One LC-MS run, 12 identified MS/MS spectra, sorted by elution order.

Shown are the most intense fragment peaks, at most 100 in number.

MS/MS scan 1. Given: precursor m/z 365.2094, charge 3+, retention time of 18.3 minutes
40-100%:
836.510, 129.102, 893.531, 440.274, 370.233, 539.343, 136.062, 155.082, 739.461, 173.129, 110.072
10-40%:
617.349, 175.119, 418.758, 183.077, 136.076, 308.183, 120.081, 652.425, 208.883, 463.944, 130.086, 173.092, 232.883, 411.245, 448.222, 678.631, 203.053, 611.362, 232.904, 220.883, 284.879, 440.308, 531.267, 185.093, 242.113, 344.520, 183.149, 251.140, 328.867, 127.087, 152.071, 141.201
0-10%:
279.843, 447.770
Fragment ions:
ion	m/z
y3 +HRK	440.274
y4 +V	539.343
y5 +I	652.425
y6 +S	739.461
y6^2	370.233
y7 +P	836.510
y7^2	418.758
y8 +G	893.531
y1-H2O	129.102
y1-NH3	130.086
b2-H2O	183.077
a2	173.092
internal GP-CO	127.087
internal GP	155.082
internal PS	185.093
internal GPS	242.113
H immonium	110.072
ID: EAGPSIVHRK
Chance of being right: 99%
Mods: none | Theoretical neutral mass: 1092.6040 Da | Backbone bonds with an ion: 6 of 9 | Observed mass: 1092.606 Da

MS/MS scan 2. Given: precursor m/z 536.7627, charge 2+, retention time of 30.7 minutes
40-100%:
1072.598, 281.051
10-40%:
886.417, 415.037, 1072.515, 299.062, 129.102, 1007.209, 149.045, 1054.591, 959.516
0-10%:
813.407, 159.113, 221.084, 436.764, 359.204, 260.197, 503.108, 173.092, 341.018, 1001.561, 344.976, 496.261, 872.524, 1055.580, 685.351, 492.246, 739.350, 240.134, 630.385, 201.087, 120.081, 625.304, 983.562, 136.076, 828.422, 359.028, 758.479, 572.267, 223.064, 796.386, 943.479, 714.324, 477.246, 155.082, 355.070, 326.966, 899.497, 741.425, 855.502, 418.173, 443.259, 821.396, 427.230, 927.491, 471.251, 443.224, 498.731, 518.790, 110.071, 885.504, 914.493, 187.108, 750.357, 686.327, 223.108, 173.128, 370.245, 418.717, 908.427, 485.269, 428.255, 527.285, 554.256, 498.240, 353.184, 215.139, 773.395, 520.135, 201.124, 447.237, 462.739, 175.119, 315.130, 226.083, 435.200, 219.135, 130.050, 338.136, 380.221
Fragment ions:
ion	m/z
y1 +R	175.119
y3 +PS	359.204
y4 +H	496.261
y5 +E	625.304
y6 +N	739.350
y7 +F	886.417
b2 +SV	187.108
b6	714.324
y7-NH3^2	435.200
a2	159.113
a6	686.327
precursor	1072.515
H immonium	110.071
F immonium	120.081
ID: SVFNEHPSR
Chance of being right: 90%
Mods: none | Theoretical neutral mass: 1071.5098 Da | Backbone bonds with an ion: 6 of 8 | Observed mass: 1071.511 Da
Probably mixed in: AENKEIQKL [z=2] - b2 201.087, y2 260.197, b3 315.130, b4 443.224, b5 572.267, y5 630.385, b6 685.351, y6 758.479, b7 813.407, y7 872.524, y8 1001.561

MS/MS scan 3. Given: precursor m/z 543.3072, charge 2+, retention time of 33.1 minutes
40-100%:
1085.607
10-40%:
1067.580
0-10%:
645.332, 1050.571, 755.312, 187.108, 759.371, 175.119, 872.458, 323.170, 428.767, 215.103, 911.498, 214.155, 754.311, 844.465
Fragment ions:
ion	m/z
y1 +R	175.119
y7	844.465
b8	911.498
a2	214.155
precursor	1085.607
ID: QLAEIEARR
Chance of being right: 90%
Mods: none | Theoretical neutral mass: 1084.5989 Da | Backbone bonds with an ion: 2 of 8 | Observed mass: 1084.600 Da

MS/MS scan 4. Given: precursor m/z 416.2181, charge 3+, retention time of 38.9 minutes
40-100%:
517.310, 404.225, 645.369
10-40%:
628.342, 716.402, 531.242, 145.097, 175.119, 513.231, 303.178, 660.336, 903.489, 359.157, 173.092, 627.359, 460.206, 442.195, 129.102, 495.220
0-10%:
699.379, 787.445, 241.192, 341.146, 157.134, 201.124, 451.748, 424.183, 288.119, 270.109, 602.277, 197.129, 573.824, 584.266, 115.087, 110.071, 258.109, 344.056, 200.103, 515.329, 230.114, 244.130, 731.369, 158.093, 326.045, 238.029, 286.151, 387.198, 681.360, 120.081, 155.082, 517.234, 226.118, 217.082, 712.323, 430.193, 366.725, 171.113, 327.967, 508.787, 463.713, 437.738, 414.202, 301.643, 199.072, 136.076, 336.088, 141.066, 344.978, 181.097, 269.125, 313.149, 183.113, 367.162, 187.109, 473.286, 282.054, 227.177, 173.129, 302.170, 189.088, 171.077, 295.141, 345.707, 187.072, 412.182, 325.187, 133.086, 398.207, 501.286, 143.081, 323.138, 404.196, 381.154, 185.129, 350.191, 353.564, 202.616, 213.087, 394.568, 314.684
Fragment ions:
ion	m/z
y1 +R	175.119
y2 +Q	303.178
y3 +T	404.225
y3^2	202.616
y4 +I	517.310
y5 +Q	645.369
y6 +A	716.402
y7 +A	787.445
b2 +TA	173.092
b3 +A	244.130
b4 +D	359.157
b5 +T	460.206
b6 +A	531.242
b7 +A	602.277
y1-NH3	158.093
y2-NH3	286.151
y3-NH3	387.198
y5-H2O	627.359
y5-NH3	628.342
y6-NH3	699.379
y6-NH3^2	350.191
b2-H2O	155.082
b3-H2O	226.118
b4-H2O	341.146
b5-H2O	442.195
b6-H2O	513.231
b7-H2O	584.266
b8-H2O	712.323
a2	145.097
internal AA-CO	115.087
internal AA	143.081
internal AD	187.072
internal DT-CO	189.088
internal DT-H2O	199.072
internal AQ	200.103
internal DT	217.082
internal TQ	230.114
internal AAD	258.109
internal ADT-H2O	270.109
internal ADT	288.119
ID: TAADTAAQITQR
Chance of being right: 99%
Mods: none | Theoretical neutral mass: 1245.6313 Da | Backbone bonds with an ion: 10 of 11 | Observed mass: 1245.632 Da

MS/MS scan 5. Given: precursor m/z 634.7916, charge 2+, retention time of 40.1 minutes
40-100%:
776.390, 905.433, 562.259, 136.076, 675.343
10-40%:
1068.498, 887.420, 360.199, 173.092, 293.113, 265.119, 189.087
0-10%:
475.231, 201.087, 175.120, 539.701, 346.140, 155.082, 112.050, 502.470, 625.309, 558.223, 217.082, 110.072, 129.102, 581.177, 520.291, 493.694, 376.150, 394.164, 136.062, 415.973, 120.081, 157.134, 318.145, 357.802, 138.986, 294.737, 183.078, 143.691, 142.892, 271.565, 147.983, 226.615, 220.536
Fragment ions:
ion	m/z
y1 +R	175.120
y3 +AN	360.199
y4 +D	475.231
y5 +S	562.259
y6 +L	675.343
y7 +T	776.390
y8 +E	905.433
y9 +Y	1068.498
b2 +EA	201.087
y8-H2O	887.420
b2-H2O	183.078
b3-H2O	346.140
a2	173.092
internal YE-CO	265.119
internal YE	293.113
internal YET-H2O	376.150
internal YET	394.164
Y immonium	136.076
ID: EAYETLSDANR
Chance of being right: 99%
Mods: none | Theoretical neutral mass: 1267.5681 Da | Backbone bonds with an ion: 8 of 10 | Observed mass: 1267.569 Da

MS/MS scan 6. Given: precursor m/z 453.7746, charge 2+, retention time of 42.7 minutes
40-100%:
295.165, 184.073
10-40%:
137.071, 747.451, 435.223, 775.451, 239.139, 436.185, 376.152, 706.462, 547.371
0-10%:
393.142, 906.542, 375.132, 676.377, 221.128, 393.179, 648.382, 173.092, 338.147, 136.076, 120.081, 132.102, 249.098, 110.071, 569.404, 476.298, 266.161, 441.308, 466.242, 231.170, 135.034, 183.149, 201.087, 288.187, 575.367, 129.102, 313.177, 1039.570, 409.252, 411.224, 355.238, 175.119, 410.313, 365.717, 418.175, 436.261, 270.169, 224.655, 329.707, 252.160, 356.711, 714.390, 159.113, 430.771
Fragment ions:
ion	m/z
y1 +L	132.102
y2 +V	231.170
y4 +PL	441.308
y5 +K	569.404
y6 +H	706.462
b2 +AE	201.087
b3 +H	338.147
b4 +K	466.242
b6 +PL	676.377
b7 +V	775.451
y7-H2O^2	409.252
a2	173.092
a6	648.382
a7	747.451
precursor	906.542
H immonium	110.071
ID: AEHKPLVL
Chance of being right: 90%
Mods: none | Theoretical neutral mass: 905.5335 Da | Backbone bonds with an ion: 5 of 7 | Observed mass: 905.535 Da

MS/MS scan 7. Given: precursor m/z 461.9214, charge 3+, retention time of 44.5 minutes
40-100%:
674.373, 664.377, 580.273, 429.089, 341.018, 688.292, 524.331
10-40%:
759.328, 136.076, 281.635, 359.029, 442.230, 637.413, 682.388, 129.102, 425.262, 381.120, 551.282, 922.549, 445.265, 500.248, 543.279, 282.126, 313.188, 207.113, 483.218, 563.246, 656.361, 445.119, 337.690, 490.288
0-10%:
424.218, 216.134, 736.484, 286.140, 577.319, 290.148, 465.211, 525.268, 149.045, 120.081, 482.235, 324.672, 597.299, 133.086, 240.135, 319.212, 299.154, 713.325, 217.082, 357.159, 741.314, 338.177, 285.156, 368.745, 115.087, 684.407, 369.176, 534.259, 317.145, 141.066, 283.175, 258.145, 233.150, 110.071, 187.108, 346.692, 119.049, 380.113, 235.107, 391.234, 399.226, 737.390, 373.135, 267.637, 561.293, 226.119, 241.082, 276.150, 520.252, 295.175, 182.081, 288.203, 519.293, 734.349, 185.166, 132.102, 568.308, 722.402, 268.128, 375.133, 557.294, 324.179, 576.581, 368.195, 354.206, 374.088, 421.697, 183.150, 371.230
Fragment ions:
ion	m/z
y1 +I	132.102
y2 +T	233.150
y4 +KE	490.288
y5 +S	577.319
y6 +P	674.373
y6^2	337.690
b4	500.248
b5 +P	597.299
b5^2	299.154
y6-H2O	656.361
b2-NH3	241.082
b3-H2O	368.195
b3-NH3	369.176
b4-H2O	482.235
b4-NH3	483.218
b5-NH3	580.273
b5-H2O^2	290.148
b6-H2O^2	346.692
internal PSK-H2O	295.175
internal PSK	313.188
internal PSKE	442.230
internal PSKET	543.279
ID: QEKNPLPSKETI
Chance of being right: 99%
Mods: none | Theoretical neutral mass: 1382.7405 Da | Backbone bonds with an ion: 7 of 11 | Observed mass: 1382.742 Da

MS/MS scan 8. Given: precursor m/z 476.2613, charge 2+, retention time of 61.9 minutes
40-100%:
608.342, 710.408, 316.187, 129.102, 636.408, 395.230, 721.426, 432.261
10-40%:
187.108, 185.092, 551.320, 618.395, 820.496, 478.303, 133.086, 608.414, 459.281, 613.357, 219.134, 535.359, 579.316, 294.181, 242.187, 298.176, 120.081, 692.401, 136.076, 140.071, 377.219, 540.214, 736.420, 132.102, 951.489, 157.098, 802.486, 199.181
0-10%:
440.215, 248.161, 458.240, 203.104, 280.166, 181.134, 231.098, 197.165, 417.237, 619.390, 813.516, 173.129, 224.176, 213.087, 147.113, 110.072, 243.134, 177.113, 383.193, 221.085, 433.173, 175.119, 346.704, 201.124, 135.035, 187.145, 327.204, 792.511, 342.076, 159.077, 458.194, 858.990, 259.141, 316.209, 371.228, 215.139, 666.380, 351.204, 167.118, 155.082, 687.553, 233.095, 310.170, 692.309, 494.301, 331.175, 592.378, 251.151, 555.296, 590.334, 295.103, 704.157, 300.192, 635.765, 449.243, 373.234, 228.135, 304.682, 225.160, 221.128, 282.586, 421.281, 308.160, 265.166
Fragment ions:
ion	m/z
y1 +K	147.113
y2 +T	248.161
y3 +F	395.230
y4 +V	494.301
y5 +G	551.320
y6 +G	608.342
y7 +L	721.426
b2 +ET	231.098
y1-H2O	129.102
y3-H2O	377.219
y6-H2O	590.334
b2-H2O	213.087
b4-H2O	383.193
b5-H2O	440.215
a2	203.104
a3	316.187
internal LGG	228.135
internal LGGV	327.204
F immonium	120.081
ID: ETLGGVFTK
Chance of being right: 99%
Mods: none | Theoretical neutral mass: 950.5073 Da | Backbone bonds with an ion: 7 of 8 | Observed mass: 950.508 Da
Probably mixed in: KIPPVTPSI [z=2] - y1 132.102, y2 219.134, b2 242.187, y4 417.237, b5 535.359, y6 613.357, b6 636.408, y7 710.408, b8 820.496

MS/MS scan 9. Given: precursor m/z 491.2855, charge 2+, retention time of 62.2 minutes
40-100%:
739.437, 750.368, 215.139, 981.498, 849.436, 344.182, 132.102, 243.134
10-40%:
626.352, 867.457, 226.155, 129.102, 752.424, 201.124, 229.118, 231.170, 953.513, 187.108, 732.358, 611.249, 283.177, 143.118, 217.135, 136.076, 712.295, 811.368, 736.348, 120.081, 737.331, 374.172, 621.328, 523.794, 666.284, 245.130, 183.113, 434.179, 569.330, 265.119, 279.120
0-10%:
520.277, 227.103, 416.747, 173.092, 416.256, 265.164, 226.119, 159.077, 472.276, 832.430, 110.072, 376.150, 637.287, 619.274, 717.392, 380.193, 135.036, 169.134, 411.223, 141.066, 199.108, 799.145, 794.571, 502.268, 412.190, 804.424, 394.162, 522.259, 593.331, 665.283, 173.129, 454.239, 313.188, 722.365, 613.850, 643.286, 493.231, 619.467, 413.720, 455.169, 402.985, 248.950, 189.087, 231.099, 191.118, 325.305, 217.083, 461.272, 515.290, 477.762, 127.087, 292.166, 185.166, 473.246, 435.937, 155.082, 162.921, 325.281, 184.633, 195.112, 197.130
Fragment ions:
ion	m/z
y3 +PEV	344.182
y4 +K	472.276
y5 +P	569.330
y6 +G	626.352
y7 +L	739.437
b2 +LE	243.134
y2-H2O	229.118
a2	215.139
internal GPK	283.177
ID: LELGPKPEV
Chance of being right: 99%
Mods: none | Theoretical neutral mass: 980.5542 Da | Backbone bonds with an ion: 5 of 8 | Observed mass: 980.556 Da

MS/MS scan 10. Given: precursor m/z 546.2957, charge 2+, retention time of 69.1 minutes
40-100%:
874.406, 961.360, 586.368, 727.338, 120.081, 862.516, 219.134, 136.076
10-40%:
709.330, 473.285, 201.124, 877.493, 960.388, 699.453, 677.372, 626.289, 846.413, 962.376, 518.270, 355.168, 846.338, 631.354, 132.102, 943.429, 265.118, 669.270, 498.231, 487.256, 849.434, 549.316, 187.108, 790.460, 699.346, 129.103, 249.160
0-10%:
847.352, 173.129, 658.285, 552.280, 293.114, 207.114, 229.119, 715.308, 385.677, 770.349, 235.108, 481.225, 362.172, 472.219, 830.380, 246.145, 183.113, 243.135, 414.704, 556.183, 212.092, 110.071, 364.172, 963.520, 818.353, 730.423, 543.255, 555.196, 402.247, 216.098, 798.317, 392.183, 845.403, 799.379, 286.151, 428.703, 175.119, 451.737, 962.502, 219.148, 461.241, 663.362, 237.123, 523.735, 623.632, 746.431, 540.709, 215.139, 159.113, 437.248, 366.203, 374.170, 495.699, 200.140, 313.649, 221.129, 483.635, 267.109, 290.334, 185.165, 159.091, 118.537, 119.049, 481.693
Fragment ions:
ion	m/z
y1 +R	175.119
y5	518.270
y7 +VI	730.423
y8 +F	877.493
b3 +DVF	362.172
b4 +V	461.241
b6 +IG	631.354
a2	187.108
F immonium	120.081
ID: DVFVIGATNR
Chance of being right: 90%
Mods: none | Theoretical neutral mass: 1090.5771 Da | Backbone bonds with an ion: 6 of 9 | Observed mass: 1090.577 Da
Probably mixed in: YEIHDGMNL [z=2] - y1 132.102, y2 246.145, b2 293.114, b4 543.255, b5 658.285, b6 715.308, y7 799.379, b8 960.388

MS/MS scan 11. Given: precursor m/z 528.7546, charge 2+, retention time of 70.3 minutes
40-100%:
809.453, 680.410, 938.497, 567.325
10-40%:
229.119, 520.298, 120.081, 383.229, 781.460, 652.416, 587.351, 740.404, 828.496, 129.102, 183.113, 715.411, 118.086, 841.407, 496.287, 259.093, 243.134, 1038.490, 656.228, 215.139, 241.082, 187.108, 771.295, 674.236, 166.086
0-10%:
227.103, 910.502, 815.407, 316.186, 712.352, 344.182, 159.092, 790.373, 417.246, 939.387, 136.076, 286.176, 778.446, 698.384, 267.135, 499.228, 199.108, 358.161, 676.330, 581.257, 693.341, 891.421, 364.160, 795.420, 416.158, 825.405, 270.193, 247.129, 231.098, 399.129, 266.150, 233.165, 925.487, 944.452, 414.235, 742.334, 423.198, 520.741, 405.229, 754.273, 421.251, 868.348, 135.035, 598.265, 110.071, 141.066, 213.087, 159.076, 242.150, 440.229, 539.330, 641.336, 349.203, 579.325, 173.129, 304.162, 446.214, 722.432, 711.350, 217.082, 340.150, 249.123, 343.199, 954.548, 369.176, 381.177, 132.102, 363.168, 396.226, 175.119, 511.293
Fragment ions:
ion	m/z
y1 +F	166.086
y2 +T	267.135
y3 +N	381.177
y6 +VDF	742.334
b4	414.235
b6 +DF	676.330
b7 +N	790.373
b8 +T	891.421
b8^2	446.214
y2-H2O	249.123
y3-H2O	363.168
b4-H2O	396.226
b4-NH3^2	199.108
a2	159.076
F immonium	120.081
ID: GEKVDFNTF
Chance of being right: 90%
Mods: none | Theoretical neutral mass: 1055.4924 Da | Backbone bonds with an ion: 5 of 8 | Observed mass: 1055.495 Da
Probably mixed in: EEWNDPPAV [z=2] - y1 118.086, b2 259.093, y3 286.176, y4 383.229, b6 771.295, b7 868.348, b8 939.387

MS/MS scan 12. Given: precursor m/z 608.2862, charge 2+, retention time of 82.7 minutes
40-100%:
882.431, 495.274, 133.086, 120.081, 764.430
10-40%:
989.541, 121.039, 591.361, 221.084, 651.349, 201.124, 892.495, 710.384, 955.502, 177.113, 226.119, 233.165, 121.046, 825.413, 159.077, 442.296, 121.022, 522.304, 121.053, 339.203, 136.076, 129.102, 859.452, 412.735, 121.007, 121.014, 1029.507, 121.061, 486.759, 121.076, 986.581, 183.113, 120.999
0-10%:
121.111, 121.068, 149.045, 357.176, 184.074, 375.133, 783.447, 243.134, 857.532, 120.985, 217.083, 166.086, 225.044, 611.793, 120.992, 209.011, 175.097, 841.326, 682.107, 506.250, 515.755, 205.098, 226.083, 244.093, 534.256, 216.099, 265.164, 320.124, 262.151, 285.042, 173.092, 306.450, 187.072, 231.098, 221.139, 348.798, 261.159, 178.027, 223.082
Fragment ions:
ion	m/z
y2 +SR	262.151
y4 +FL	522.304
y6 +TS	710.384
y7 +D	825.413
y8 +G	882.431
y9 +F	1029.507
b2 +DA	187.072
b8	841.326
y9-H2O^2	506.250
a2	159.077
internal FGD	320.124
F immonium	120.081
ID: DAFGDTSFLSR
Chance of being right: 99%
Mods: none | Theoretical neutral mass: 1214.5568 Da | Backbone bonds with an ion: 7 of 10 | Observed mass: 1214.558 Da

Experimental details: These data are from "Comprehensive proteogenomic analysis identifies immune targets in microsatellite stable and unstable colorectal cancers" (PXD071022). Sample: Homo sapiens. Recorded for this sample: material: primary tumor tissue (colon); clinical group: colorectal adenocarcinoma; extract: HLA class I peptides (W6/32 immunoprecipitation). The peptides were measured without protease digestion. The mass spectrometer used for acquisition was Orbitrap Ascend.